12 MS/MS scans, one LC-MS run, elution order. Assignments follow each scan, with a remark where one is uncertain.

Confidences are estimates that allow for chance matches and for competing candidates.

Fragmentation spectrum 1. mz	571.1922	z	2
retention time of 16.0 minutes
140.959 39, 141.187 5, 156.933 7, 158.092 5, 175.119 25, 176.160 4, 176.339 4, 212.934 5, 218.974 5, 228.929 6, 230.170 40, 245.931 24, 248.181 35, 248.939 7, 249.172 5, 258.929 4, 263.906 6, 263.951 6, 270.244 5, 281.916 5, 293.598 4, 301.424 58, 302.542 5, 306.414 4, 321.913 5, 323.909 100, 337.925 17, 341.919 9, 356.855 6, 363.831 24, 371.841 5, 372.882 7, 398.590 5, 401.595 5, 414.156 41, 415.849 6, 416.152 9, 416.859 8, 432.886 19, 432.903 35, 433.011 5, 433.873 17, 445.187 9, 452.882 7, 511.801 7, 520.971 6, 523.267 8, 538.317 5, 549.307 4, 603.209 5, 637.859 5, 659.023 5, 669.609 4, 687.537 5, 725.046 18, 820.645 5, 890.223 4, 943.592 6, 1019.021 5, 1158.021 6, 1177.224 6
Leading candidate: unidentified
Measured neutral mass: 1140.370 Da

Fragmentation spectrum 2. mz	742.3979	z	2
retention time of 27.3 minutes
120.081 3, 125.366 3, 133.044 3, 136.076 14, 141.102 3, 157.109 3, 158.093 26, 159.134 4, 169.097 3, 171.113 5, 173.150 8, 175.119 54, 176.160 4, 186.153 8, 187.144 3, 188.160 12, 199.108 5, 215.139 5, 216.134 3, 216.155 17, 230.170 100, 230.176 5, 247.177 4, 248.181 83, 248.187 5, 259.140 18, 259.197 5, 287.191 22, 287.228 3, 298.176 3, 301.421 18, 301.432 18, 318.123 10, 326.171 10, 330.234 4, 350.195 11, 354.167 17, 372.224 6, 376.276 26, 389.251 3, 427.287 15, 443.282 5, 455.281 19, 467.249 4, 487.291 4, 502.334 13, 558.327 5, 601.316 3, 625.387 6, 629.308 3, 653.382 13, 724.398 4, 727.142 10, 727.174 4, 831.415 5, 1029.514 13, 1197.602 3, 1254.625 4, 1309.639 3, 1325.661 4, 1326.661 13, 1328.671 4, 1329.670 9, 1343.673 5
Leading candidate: [TMT6plex]-GPAPTPTVQAC[Carbamidomethyl]R
Match probability: 0.50
Could also be: none
Measured neutral mass: 1482.781 Da
Marked peaks: 175.119 is y1, 831.415 is y7, 1029.514 is y9, 1197.602 is y11, 287.191 is b1, 455.281 is b3, 653.382 is b5, 157.109 is y1-H2O, 158.093 is y1-NH3, 318.123 is y2-NH3, 259.197 is a1, 427.287 is a3, 625.387 is a5, 298.176 is int PTV, 133.044 is imm C(cam), 230.170 is tag ion

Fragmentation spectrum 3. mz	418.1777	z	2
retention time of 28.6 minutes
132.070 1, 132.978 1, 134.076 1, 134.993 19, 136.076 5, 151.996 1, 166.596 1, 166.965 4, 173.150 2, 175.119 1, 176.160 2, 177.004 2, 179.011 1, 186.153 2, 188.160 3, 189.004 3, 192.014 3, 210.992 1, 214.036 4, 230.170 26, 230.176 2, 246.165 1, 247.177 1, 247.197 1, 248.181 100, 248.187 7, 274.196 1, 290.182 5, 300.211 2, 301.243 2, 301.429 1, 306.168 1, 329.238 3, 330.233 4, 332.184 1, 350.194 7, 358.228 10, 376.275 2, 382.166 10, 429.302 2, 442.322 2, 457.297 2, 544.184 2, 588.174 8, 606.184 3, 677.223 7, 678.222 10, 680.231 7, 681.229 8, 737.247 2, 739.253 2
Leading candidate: unassigned
Measured neutral mass: 834.341 Da

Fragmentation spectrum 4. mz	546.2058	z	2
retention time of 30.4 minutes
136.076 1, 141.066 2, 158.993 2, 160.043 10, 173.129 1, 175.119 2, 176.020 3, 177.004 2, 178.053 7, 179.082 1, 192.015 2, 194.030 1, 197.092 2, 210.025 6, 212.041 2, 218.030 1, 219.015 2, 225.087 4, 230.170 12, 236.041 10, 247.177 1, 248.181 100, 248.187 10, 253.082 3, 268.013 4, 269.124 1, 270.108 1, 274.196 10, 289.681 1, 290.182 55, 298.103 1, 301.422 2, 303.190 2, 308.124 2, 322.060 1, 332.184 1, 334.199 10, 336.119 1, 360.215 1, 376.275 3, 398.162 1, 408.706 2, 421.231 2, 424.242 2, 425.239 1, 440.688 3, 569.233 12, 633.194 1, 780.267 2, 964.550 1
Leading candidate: unidentified
Measured neutral mass: 1090.397 Da

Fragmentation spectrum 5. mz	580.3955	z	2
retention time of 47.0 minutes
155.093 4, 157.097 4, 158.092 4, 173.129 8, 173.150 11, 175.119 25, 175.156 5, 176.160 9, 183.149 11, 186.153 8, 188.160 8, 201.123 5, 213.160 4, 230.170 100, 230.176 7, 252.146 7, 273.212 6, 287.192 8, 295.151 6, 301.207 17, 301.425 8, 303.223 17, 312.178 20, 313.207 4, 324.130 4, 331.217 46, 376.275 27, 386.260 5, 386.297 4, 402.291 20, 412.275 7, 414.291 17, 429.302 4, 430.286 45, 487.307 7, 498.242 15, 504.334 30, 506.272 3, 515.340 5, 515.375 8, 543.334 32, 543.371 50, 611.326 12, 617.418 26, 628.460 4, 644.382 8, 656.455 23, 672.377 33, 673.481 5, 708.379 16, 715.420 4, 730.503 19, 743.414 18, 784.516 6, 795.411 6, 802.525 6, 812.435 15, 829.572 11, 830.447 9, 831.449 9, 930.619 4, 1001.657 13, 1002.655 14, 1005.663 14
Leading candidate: not identified
Measured neutral mass: 1158.776 Da
A peptide near this m/z would explain some peaks: [TMT6plex]-ALEEASLSPLGEHR, 3+, precursor 579.98. Ions: 175.119 is y1, 312.178 is y2, 414.291 is b2, 498.242 is y4, 543.334 is b3, 611.326 is y5, 672.377 is b4, 708.379 is y6, 743.414 is b5, 795.411 is y7, 830.447 is b6

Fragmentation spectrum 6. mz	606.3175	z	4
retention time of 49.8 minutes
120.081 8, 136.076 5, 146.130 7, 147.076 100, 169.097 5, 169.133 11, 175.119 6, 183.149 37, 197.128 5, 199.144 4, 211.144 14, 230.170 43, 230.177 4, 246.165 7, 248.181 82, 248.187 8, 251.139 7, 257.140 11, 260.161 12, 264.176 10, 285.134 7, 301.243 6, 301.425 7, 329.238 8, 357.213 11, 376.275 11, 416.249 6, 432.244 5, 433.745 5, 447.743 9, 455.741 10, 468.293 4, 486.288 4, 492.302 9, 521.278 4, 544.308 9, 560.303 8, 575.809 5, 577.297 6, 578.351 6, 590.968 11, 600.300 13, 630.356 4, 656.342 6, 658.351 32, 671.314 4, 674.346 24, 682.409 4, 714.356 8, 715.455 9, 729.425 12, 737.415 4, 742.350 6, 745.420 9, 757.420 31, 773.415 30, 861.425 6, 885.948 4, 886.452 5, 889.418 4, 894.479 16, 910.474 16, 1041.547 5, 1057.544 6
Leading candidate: unidentified
Measured neutral mass: 2421.241 Da

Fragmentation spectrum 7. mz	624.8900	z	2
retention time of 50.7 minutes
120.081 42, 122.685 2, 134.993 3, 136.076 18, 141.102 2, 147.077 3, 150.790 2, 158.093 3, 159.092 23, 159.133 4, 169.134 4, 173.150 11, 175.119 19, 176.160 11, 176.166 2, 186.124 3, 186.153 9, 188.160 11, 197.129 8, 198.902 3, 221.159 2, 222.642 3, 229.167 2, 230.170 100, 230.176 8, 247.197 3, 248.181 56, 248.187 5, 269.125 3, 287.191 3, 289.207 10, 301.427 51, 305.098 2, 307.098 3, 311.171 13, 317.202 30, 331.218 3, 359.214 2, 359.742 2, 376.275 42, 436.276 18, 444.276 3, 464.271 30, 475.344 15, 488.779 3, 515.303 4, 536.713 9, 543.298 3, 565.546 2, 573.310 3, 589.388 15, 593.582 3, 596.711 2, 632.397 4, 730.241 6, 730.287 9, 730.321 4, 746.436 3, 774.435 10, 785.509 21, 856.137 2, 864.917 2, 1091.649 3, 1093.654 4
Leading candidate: [TMT6plex]-SFPVNVK[TMT6plex]
Match probability: 0.55
Could also be: none
Measured neutral mass: 1247.765 Da
Marked peaks: 376.275 is y1, 475.344 is y2, 589.388 is y3, 785.509 is y5, 317.202 is b1, 464.271 is b2, 774.435 is b5, 289.207 is a1, 436.276 is a2, 746.436 is a5, 311.171 is int PVN, 120.081 is imm F, 230.170 is tag ion

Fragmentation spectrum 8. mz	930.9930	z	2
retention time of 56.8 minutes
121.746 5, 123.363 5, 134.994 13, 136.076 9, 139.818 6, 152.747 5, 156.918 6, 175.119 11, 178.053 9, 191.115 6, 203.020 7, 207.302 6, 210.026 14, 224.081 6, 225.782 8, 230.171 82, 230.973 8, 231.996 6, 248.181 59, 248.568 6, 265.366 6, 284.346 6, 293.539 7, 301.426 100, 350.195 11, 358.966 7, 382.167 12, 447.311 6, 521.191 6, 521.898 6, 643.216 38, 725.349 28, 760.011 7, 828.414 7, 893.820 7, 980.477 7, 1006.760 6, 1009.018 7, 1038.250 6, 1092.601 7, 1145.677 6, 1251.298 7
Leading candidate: not identified
Measured neutral mass: 1859.971 Da

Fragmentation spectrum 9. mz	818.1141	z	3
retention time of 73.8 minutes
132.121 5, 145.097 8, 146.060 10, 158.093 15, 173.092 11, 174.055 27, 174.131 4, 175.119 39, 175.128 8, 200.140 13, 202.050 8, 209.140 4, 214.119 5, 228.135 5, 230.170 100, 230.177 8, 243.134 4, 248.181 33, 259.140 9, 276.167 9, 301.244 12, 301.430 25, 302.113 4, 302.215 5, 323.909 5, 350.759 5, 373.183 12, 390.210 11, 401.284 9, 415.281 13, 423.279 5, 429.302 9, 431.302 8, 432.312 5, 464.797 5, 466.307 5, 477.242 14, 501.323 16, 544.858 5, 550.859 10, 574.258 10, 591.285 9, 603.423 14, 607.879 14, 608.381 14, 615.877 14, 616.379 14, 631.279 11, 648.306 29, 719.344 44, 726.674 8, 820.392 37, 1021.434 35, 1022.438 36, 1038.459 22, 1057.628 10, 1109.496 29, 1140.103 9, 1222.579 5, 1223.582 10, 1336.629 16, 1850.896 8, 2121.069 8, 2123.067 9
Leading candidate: no confident match
Measured neutral mass: 2451.320 Da

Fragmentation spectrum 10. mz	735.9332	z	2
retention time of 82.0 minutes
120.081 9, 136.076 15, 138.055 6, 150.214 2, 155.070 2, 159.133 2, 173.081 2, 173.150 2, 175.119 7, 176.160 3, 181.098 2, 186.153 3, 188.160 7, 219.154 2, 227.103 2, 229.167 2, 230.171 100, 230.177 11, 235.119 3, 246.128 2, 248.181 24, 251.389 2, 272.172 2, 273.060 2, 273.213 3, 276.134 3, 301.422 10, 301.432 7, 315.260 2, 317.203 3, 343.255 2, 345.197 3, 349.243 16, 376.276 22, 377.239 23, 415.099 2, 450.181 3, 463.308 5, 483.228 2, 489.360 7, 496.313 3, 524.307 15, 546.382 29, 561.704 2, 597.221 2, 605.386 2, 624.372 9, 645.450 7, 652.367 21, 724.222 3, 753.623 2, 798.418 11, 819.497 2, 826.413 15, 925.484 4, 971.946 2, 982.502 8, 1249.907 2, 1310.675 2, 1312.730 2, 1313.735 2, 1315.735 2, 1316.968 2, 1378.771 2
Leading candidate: unidentified
Measured neutral mass: 1469.852 Da

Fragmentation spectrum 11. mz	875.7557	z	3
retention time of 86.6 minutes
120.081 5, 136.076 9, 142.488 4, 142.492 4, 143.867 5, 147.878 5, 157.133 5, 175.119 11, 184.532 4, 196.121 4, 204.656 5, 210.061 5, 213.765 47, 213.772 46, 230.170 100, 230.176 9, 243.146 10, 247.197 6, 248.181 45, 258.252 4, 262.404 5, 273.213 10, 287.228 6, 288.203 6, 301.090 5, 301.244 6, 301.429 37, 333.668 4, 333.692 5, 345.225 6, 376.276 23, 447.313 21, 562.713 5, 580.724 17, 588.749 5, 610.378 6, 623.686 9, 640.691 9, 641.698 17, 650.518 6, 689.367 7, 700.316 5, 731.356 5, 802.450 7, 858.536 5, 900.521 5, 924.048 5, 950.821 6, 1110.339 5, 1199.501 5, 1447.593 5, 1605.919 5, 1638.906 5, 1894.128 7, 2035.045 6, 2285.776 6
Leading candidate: no peptide assigned
Measured neutral mass: 2624.245 Da

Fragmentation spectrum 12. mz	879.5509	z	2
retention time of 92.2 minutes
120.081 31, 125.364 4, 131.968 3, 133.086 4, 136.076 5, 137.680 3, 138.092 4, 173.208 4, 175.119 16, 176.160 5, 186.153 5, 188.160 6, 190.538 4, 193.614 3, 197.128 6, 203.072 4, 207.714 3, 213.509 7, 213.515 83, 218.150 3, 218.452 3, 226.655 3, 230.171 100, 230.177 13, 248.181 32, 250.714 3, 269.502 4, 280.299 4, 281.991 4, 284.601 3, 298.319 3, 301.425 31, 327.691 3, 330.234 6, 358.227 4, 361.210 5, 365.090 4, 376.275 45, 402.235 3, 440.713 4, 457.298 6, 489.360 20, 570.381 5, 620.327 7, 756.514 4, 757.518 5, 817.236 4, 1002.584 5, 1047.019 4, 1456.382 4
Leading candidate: [TMT6plex]-GAVLFGLDPAVIK[TMT6plex]
Match probability: 0.60
Could also be: none
Measured neutral mass: 1757.087 Da
Marked peaks: 376.275 is y1, 489.360 is y2, 756.514 is y5, 358.227 is b2, 457.298 is b3, 570.381 is b4, 1002.584 is b8, 330.234 is a2, 120.081 is imm F, 230.171 is tag ion

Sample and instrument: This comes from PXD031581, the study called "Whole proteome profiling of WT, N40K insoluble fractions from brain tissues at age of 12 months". In terms of species, the sample is from Mus musculus. Hippocampus extracted with RIPA; insoluble pellet in 8 M urea/2% SDS, in-gel digestion, TMT labeling, basic pH RP-HPLC into 80 fractions, 2.5 h C18 nanoLC gradient, Q Exactive HF data-dependent MS/MS. The sample: run type: fraction series; material: hippocampus; time: 12 months of age; extract: RIPA-insoluble fraction (8 M urea, 2% SDS); tmt mix: wild type and N40K transgenic; fraction: 33. The proteins underwent trypsin digestion. The peptide ions were fragmented by HCD; the mass spectrometer was Q Exactive HF.